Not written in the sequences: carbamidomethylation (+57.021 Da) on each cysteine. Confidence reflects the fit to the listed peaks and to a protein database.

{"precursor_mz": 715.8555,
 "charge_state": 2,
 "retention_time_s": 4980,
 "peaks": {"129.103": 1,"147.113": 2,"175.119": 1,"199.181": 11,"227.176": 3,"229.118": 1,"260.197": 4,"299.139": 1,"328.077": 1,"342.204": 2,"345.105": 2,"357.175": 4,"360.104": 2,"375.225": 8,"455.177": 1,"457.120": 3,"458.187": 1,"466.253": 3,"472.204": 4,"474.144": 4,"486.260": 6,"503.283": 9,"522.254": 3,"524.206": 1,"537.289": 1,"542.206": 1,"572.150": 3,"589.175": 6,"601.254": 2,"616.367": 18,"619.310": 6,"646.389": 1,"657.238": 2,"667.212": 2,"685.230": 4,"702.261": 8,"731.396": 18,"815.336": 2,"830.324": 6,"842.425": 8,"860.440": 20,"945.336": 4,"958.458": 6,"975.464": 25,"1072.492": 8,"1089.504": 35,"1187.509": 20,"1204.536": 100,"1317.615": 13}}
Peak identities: 147.11: y1 +K, 260.20: y2 +L, 375.23: y3 +D, 503.28: y4 +Q, 616.37: y5 +L, 731.40: y6 +D, 860.44: y7 +E, 975.46: y8 +D, 1089.50: y9 +N, 1204.54: y10 +D, 1317.62: y11 +L, 227.18: b2 +LL, 342.20: b3 +D, 815.34: b7, 129.10: y1-H2O, 486.26: y4-NH3, 842.43: y7-H2O, 1187.51: y10-NH3, 199.18: a2, 229.12: internal-LD, 345.11: internal-DND, 357.18: internal-DLQ, 360.10: internal-DED, 458.19: internal-LDND, 472.20: internal-DLQD, 474.14: internal-DNDE
Peptide matches:
1. LLDNDEDLQDLK	firm, 99%
PTMs: none; Monoisotopic mass: 1429.6937 Da; Precursor mass error: +2.0 ppm; Backbone bonds with an ion: 11 of 11; Precursor neutral mass: 1429.696 Da

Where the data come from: Organisms in this study: Homo sapiens and Toxoplasma gondii RH. Sample conditions: strain: RH AP2XII-1 mAID / AP2XI-2 mAID; material: infected human foreskin fibroblast cells; genotype: AP2XII-1 and AP2XI-2 conditional double knockdown (auxin-inducible degron); treatment: indole-3-acetic acid (AP2 depletion); time: 48 h; medium: DMEM with 10% fetal bovine serum. Proteins were digested with trypsin. What were the spectra measured on? Q Exactive HF.